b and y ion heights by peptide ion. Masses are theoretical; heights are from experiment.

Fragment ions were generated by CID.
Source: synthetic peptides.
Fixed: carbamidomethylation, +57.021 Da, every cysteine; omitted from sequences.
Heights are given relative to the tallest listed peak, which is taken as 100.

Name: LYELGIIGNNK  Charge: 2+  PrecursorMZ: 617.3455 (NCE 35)
[261.1557,4] "y2+"
[277.1547,35] "b2+"
[358.2085,3] "y7++"
[375.1987,17] "y3+"
[406.1973,38] "b3+"
[432.2201,79] "y4+"
[479.2718,6] "y9++"
[519.2813,30] "b4+"
[545.3042,74] "y5+"
[560.8035,9] "y10++"
[576.3028,16] "b5+"
[658.3882,22] "y6+"
[689.3868,56] "b6+"
[715.4097,100] "y7+"
[802.4709,44] "b7+"
[828.4938,53] "y8+"
[859.4924,13] "b8+"
[957.5364,66] "y9+"
[973.5353,3] "b9+"
[1087.5782,3] "b10+"
[1120.5997,3] "y10+"

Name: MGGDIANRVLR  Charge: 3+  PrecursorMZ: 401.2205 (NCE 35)
[189.0692,1] "b2+"
[361.1176,1] "b4+"
[364.7299,2] "y6++"
[421.2720,6] "y7++"
[478.7854,1] "y8++"
[507.2962,15] "y9++"
[535.8069,100] "y10++"

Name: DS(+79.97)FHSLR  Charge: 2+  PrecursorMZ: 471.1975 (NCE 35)
[175.1190,6] "y1+"
[256.6506,9] "y4++"
[283.0326,2] "b2+"
[288.2030,3] "y2+"
[330.1848,13] "y5++"
[375.2350,17] "y3+"
[413.6840,100] "y6++"
[512.2939,17] "y4+"
[567.1599,4] "b4+"
[654.1920,2] "b5+"
[659.3624,4] "y5+"
[767.2760,1] "b6+"

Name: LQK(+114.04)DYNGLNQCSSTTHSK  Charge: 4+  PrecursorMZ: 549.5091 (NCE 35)
[234.1448,2] "y2+"
[242.1499,14] "b2+"
[242.6475,4] "b3++"
[300.1610,3] "b4++"
[330.6692,2] "y6++"
[371.2037,2] "y3+"
[374.1852,2] "y7++"
[381.6927,6] "b5++"
[383.8366,4] "y10+++"
[421.5313,11] "y11+++"
[438.7141,12] "b6++"
[440.5385,3] "y12+++"
[454.2005,8] "y8++"
[467.2249,15] "b7++"
[472.2514,8] "y4+"
[478.5528,9] "y13+++"
[484.2878,4] "b3+"
[518.2299,13] "y9++"
[523.7669,9] "b8++"
[532.9072,8] "y14+++"
[571.2495,2] "y15+++"
[573.2991,6] "y5+"
[575.2513,66] "y10++"
[580.7884,6] "b9++"
[599.3148,6] "b4+"
[631.7933,22] "y11++"
[644.8177,3] "b10++"
[651.9622,36] "y16+++"
[654.6305,2] "b16+++"
[660.3311,100] "y6+"
[683.6412,9] "b17+++"
[694.6484,11] "y17+++"
[717.3255,33] "y13++"
[724.8330,2] "b11++"
[747.3632,7] "y7+"
[762.3781,6] "b5+"
[768.3490,1] "b12++"
[798.8572,2] "y14++"
[856.3707,2] "y15++"
[876.4210,2] "b6+"
[907.3938,3] "y8+"
[933.4424,2] "b7+"